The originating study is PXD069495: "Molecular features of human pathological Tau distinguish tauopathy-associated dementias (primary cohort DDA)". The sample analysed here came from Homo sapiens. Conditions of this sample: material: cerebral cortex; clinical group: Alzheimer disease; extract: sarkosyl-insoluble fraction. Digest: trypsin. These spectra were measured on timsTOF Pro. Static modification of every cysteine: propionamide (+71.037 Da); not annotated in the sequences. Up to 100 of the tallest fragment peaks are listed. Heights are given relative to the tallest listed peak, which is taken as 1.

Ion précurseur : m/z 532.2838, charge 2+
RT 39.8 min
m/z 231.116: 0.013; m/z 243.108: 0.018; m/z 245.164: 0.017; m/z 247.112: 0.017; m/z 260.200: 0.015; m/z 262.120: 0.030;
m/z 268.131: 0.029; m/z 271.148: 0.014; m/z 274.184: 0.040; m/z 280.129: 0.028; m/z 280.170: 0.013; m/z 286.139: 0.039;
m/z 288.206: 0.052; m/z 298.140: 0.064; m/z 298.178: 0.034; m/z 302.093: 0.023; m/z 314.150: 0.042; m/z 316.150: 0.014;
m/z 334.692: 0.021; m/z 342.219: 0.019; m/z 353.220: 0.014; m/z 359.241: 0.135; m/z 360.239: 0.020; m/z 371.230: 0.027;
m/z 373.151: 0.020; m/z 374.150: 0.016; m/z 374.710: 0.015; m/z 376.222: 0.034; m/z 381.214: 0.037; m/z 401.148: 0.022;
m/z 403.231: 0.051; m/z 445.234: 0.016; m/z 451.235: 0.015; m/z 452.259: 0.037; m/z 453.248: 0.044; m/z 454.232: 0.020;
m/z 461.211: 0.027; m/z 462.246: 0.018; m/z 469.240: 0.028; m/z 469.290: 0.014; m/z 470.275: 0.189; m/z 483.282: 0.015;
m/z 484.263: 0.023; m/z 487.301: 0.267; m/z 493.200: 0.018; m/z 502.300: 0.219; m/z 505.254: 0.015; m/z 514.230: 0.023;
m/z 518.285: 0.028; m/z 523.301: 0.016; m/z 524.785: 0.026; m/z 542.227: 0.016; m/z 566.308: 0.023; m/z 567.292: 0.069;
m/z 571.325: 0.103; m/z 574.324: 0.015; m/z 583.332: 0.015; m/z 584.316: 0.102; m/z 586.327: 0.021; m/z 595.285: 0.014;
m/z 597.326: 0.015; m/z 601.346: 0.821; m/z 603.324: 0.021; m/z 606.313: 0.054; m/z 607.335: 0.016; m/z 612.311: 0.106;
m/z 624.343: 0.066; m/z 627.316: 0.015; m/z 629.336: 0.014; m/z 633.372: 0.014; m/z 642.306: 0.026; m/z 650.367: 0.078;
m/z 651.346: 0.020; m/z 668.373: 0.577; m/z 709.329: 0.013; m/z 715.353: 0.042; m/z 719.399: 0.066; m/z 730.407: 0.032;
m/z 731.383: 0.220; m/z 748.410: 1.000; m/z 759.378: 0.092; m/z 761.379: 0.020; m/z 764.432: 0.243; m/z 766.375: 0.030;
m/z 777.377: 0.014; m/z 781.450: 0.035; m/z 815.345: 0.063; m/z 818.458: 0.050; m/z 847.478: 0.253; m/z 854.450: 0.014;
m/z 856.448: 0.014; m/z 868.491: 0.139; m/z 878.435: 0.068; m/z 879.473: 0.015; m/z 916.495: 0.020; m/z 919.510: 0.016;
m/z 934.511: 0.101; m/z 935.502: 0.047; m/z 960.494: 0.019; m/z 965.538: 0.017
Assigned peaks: 288.206 is y2, 359.241 is y3, 487.301 is y4, 601.346 is y5, 748.410 is y6, 374.710 is y6++, 847.478 is y7, 934.511 is y8, 316.150 is b3, 342.219 is y3-NH3, 469.290 is y4-H2O, 470.275 is y4-NH3, 584.316 is y5-NH3, 731.383 is y6-NH3, 916.495 is y8-H2O, 298.140 is b3-H2O, 243.108 is internal-NQ, 262.120 is internal-FN
First choice: ESVFNQAIR
Estimated probability: 0.99
Alternative assignments: -
Modified residues: none
Chemical formula: C46H74N14O15
Calculated mass: 1062.5458 Da
Precursor mass error: +6.8 ppm
Cleavages seen: 7 of 8
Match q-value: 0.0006
Protein match: Cytoplasmic FMR1-interacting protein 2 (CYFIP2, Q96F07)
Protein positions: 468-476
Observed mass: 1062.553 Da
Peptide ends: one end was not made by the enzyme
Order taken from the database: I8-R9